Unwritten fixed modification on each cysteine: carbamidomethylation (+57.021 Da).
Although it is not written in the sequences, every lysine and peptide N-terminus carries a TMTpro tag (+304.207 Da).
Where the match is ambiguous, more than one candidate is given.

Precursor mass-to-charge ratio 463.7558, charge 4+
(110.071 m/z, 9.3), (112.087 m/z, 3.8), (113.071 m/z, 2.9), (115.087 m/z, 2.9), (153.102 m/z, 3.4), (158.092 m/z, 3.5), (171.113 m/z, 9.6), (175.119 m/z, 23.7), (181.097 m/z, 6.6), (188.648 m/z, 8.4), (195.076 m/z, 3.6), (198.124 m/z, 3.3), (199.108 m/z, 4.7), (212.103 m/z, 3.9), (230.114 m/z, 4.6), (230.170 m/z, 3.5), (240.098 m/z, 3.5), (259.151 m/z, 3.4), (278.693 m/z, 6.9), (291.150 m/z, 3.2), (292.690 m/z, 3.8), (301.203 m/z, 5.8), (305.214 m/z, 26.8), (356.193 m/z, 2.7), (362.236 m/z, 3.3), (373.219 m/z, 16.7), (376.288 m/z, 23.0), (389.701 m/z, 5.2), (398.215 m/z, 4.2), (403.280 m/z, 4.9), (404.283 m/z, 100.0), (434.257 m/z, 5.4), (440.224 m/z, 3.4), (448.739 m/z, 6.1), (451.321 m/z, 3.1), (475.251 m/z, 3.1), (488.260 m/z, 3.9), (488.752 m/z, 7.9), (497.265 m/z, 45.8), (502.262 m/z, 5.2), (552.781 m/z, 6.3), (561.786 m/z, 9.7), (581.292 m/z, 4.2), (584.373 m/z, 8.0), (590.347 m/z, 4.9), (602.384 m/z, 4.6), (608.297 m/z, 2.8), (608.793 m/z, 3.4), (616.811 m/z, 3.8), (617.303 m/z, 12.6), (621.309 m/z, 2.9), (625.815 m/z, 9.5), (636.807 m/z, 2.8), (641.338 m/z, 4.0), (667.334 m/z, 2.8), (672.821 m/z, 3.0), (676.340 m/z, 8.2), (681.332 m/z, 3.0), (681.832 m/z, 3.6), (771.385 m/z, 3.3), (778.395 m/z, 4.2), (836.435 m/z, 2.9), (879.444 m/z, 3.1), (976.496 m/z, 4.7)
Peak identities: y(1) +R = 175.119, y(3) +PT = 373.219, y(4) +E = 502.262, y(6) 2+ +HR = 398.215, y(7) 2+ +T = 448.739, y(8) 2+ +P = 497.265, y(9) 2+ +E = 561.786, y(10) 2+ +Q = 625.815, y(11) 2+ +T = 676.340, b(1) +V = 404.283, b(3) +PT = 602.384, y(1)-NH3 = 158.092, y(3)-NH3 = 356.193, y(5)-NH3 = 641.338, y(6)-NH3 = 778.395, y(6)-NH3 2+ = 389.701, y(7)-NH3 = 879.444, y(7)-NH3 2+ = 440.224, y(8)-NH3 = 976.496, y(8)-H2O 2+ = 488.260, y(8)-NH3 2+ = 488.752, y(9)-H2O 2+ = 552.781, y(10)-H2O 2+ = 616.811, y(10)-NH3 2+ = 617.303, y(11)-H2O 2+ = 667.334, b(3)-H2O = 584.373, a(1) = 376.288, PT-CO internal = 171.113, PT-H2O internal = 181.097, PT internal = 199.108, TQ-H2O internal = 212.103, TQ internal = 230.114, PTHRE internal = 621.309, imm(H) = 110.071, imm(R-NH3) = 112.087, intact tag = 305.214
Plausible peptides: {"VPTQEPTHREPTR": "very strong, 99%"}
PTMs: only the fixed ones; Theoretical neutral mass: 1850.9923 Da; Precursor error: +0.9 ppm; Share of listed intensity explained: 79%; Backbone bonds with an ion: 10 of 12; Species: Homo sapiens; Neutral mass: 1850.994 Da

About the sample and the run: Material from Homo sapiens was analysed. Peptides were generated by digestion with trypsin. Tandem mass spectra were obtained on Orbitrap Exploris 480 by means of HCD fragmentation.